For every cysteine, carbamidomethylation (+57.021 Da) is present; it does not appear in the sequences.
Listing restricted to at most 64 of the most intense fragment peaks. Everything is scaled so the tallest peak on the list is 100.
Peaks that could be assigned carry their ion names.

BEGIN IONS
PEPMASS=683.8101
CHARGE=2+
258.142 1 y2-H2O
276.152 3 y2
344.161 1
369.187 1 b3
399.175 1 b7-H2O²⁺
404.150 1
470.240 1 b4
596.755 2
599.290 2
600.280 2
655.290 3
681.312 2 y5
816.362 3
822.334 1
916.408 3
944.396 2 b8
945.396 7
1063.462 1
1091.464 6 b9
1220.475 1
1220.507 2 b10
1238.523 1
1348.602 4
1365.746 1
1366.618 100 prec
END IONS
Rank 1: (+26)-RGETESEEFEK
Confidence in the match: outside chance

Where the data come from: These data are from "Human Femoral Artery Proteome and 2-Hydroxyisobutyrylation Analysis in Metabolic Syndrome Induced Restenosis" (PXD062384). The sample originates from Homo sapiens. Peptides were produced with trypsin as the protease. Analysis was carried out on timsTOF Pro. Note that fragments of known charge are reported as if singly charged.